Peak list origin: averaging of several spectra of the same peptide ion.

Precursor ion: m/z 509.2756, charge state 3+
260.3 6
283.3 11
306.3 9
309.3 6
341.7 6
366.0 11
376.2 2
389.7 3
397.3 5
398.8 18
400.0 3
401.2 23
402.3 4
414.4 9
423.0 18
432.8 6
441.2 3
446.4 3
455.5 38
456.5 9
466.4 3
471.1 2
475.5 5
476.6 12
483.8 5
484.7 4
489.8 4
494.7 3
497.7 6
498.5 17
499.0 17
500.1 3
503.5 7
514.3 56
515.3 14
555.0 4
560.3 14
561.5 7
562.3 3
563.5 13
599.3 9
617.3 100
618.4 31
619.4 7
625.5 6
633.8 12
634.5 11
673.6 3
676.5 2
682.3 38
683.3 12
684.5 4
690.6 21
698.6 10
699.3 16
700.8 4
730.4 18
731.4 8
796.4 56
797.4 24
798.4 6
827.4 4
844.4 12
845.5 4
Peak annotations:
y2 +LK	260.3
y3 +H	397.3
y4 +Y	560.3
y5 +G	617.3
y6 +L	730.4
y6 2+	366.0
y7 +N	844.4
y10 2+ +LPA	563.5
b3 +RED	401.2
b4 +L	514.3
b5 2+ +P	306.3
b6 +A	682.3
b6 2+	341.7
b7 +N	796.4
b7 2+	398.8
b8 2+ +L	455.5
b9 2+ +G	483.8
b11 2+ +YH	633.8
b12 2+ +L	690.6
y5-H2O	599.3
y11 3+ or y7-NH3 2+	414.4
y7 2+ or b11 3+	423.0
b3 isotope	402.3
b4 isotope	515.3
y5 isotope	618.4
b6 isotope	683.3
y6 isotope	731.4
b7 isotope	797.4
y7 isotope	845.5
Potential peptides:
- REDLPANLGYHLK	99%
Modifications: none
Chemical formula: C68H108N20O20
Calculated mass: 1524.8049 Da
Explained intensity: 73%
Bonds covered: 10 of 12
From protein: AMP deaminase 1 (Ampd1, P10759)
Protein positions: 197-209
Taxon: Rattus norvegicus

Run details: organism=Rattus norvegicus. Spectra were acquired by CID fragmentation. Low-resolution MS/MS; allow 0.5 m/z on fragment masses.